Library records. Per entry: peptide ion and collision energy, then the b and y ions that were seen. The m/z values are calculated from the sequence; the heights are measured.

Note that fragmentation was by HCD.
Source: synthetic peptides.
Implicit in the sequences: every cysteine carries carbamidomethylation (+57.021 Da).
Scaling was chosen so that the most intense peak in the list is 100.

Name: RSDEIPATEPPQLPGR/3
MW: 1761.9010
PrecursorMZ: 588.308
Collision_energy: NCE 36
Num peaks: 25
165.100 1 y3^2+
175.119 5 y1
232.140 1 y2
244.140 1 b2
301.151 1 b5^2+
329.193 23 y3
334.198 45 y6^2+
349.677 3 b6^2+
359.167 12 b3
382.724 84 y7^2+
435.719 1 b8^2+
442.277 15 y4
488.210 44 b4
570.336 14 y5
601.294 78 b5
667.389 73 y6
698.347 1 b6
764.441 100 y7
769.384 19 b7
870.432 11 b8
893.484 6 y8
994.532 5 y9
999.474 34 b9
1065.569 2 y10
1162.621 1 y11

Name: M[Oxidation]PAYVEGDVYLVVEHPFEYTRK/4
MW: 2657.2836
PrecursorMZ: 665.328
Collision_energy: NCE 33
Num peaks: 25
147.113 12 y1
245.095 11 b2
316.133 7 b3
470.748 9 y7^2+
479.196 20 b4
539.277 30 y8^2+
567.325 8 y4
603.799 22 y9^2+
653.333 54 y10^2+
696.367 11 y5
702.867 88 y11^2+
707.307 12 b6
759.409 55 y12^2+
805.406 6 y20^3+
840.941 31 y13^2+
843.436 10 y6
879.355 53 b8
890.475 6 y14^2+
940.489 100 y7
978.424 33 b9
1077.548 15 y8
1141.487 12 b10
1206.590 11 y9
1207.605 9 y20^2+
1305.659 10 y10

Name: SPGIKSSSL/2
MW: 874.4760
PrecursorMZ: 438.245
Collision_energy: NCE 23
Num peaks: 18
132.102 20 y1
185.092 26 b2
219.134 10 y2
242.114 8 b3
306.166 1 y3
329.182 2 b7^2+
355.198 9 b4
372.698 5 b8^2+
393.198 1 y4
394.729 100 y8^2+
483.293 2 b5
521.293 21 y5
570.325 2 b6
634.377 8 y6
657.357 11 b7
691.398 70 y7
744.389 34 b8
788.451 5 y8

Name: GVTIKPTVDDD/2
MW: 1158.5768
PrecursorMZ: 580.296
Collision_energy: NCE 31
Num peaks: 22
134.045 53 y1
157.097 75 b2
249.072 100 y2
258.145 78 b3
298.692 1 b6^2+
364.099 25 y3
371.229 20 b4
395.185 1 y7^2+
463.167 7 y4
499.324 4 b5
502.251 2 y9^2+
513.777 1 b10^2+
564.215 2 y5
596.377 3 b6
661.268 85 y6
697.424 10 b7
789.362 76 y7
796.493 22 b8
902.447 23 y8
911.520 20 b9
1003.494 55 y9
1026.547 6 b10

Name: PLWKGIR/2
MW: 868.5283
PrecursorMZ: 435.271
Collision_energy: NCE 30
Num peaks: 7
175.119 19 y1
211.144 26 b2
330.203 9 y5^2+
345.224 18 y3
473.319 39 y4
659.399 100 y5
772.483 35 y6

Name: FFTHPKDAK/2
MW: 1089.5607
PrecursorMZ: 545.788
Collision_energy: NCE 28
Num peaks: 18
147.113 16 y1
218.150 100 y2
295.144 23 b2
333.177 7 y3
348.195 7 y6^2+
396.192 8 b3
398.719 28 y7^2+
461.272 3 y4
472.253 18 y8^2+
533.251 24 b4
558.325 66 y5
630.303 1 b5
695.383 21 y6
758.398 2 b6
796.431 41 y7
873.425 79 b7
943.500 3 y8
944.462 13 b8

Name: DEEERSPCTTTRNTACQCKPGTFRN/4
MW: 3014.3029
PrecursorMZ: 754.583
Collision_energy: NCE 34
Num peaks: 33
133.061 2 y1
245.077 8 b2
289.162 1 y2
346.180 10 y6^2+
374.119 2 b3
410.227 3 y7^2+
422.178 1 b7^2+
436.230 1 y3
490.243 1 y8^2+
537.278 3 y4
559.909 1 b14^3+
583.588 1 b15^3+
594.299 9 y5
634.287 1 y10^2+
659.263 2 b5
691.352 100 y6
731.815 3 b12^2+
732.962 1 b18^3+
746.295 6 b6
757.346 2 y19^3+
777.351 1 y13^2+
786.356 1 y20^3+
788.836 2 b13^2+
808.011 2 b20^3+
819.447 6 y7
839.360 5 b14^2+
874.879 13 b15^2+
924.418 1 y23^3+
954.894 12 b16^2+
979.478 3 y8
1018.923 13 b17^2+
1098.939 8 b18^2+
1162.986 3 b19^2+